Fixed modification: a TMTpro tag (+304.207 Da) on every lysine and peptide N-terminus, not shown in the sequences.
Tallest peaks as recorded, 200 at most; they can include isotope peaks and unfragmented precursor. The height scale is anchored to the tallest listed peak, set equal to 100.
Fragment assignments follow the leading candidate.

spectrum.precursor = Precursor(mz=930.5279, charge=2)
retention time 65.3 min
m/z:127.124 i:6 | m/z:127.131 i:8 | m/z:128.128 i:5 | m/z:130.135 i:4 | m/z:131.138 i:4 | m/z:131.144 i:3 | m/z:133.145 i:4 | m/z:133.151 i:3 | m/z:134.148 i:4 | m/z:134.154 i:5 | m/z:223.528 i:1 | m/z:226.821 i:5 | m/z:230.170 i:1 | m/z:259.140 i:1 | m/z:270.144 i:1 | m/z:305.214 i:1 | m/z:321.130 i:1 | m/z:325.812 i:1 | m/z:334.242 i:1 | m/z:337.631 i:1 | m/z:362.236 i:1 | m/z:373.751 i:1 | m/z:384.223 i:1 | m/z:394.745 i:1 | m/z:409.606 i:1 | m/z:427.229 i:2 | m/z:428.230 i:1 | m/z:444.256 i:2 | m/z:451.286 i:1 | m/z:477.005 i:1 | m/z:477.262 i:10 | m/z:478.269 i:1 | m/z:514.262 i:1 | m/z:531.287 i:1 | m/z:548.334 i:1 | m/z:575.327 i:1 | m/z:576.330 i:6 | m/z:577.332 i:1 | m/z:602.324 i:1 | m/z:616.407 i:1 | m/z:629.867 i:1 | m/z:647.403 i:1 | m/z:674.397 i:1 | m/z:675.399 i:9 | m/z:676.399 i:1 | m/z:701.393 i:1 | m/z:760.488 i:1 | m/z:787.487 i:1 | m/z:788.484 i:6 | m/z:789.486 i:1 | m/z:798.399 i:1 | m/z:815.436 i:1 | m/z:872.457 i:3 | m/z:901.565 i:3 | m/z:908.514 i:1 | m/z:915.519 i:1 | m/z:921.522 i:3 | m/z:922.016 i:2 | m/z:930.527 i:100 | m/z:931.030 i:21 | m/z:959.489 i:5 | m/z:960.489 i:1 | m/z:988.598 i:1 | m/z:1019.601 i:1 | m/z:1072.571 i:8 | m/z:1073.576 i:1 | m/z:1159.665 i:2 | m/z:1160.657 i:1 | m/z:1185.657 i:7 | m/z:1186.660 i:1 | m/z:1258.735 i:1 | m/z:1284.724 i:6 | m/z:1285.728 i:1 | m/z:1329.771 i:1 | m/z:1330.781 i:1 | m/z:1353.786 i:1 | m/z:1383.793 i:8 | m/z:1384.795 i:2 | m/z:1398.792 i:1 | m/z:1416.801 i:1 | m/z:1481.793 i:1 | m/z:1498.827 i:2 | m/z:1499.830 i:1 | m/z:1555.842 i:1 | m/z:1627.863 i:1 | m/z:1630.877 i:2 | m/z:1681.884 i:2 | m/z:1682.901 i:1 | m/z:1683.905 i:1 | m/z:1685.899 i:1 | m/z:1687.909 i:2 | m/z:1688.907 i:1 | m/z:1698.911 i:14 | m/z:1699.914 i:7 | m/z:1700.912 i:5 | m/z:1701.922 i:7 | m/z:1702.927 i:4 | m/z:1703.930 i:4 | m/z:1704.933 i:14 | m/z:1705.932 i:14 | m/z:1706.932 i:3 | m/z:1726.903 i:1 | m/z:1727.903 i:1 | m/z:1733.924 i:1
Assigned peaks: reporter ion 127.124, reporter ion 127.131, reporter ion 128.128, reporter ion 130.135, reporter ion 131.138, reporter ion 131.144, reporter ion 133.145, reporter ion 133.151, reporter ion 134.148, reporter ion 134.154, y2-NH3 259.140, internal-PAT 270.144, intact tag 305.214, a1 334.242, b1 362.236, y4-NH3 427.229, y4-NH3 iso1 428.230, y4 444.256, b2 477.262, b2 iso1 478.269, y5-NH3 514.262, y5 531.287, a3 548.334, b3 576.330, b3 iso1 577.332, y6 602.324, a4 647.403, b4 675.399, b4 iso1 676.399, y7 701.393, a5 760.488, b5 788.484, b5 iso1 789.486, y8 815.436, y9 872.457, b6 901.565, parent-H2O^2 921.522, parent-H2O^2 iso1 922.016, parent^2 930.527, parent^2 iso1 931.030, y10 959.489, y10 iso1 960.489, b7 988.598, y11 1072.571, y11 iso1 1073.576, b9 1159.665, y12 1185.657, y12 iso1 1186.660, b10 1258.735, y13 1284.724, y13 iso1 1285.728, b11 1329.771, b11 iso1 1330.781, y14 1383.793, y14 iso1 1384.795, b12-H2O 1398.792, b12 1416.801, y15-NH3 1481.793, y15 1498.827, y15 iso1 1499.830
Possible sequences:
1) GDVVILSGNVASPATR (0.99)
PTMs: only the fixed ones | Formula: C74[13C]7H139N21[15N]2O26 | Mass error: -1.3 ppm | Intensity explained: 73% | Protein match: Molybdopterin oxidoreductase, iron-sulfur binding subunit (hmoA, Q6MML9) | Precursor neutral mass: 1859.041 Da | Residues whose order the peaks leave open: P13-R16

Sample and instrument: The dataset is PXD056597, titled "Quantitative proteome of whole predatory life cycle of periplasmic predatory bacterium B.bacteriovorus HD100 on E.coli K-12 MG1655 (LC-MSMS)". The origin of the sample is Bdellovibrio bacteriovorus HD100. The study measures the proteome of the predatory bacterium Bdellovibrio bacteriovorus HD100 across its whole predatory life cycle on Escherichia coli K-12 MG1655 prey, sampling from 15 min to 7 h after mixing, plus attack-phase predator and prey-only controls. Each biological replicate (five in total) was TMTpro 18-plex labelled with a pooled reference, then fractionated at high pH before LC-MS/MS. The sample: strain: HD100 and K-12 MG1655; material: cell pellet; genotype: wild type; medium: Ca/HEPES buffer. The digestion used trypsin. Spectra were acquired on Orbitrap Fusion Lumos.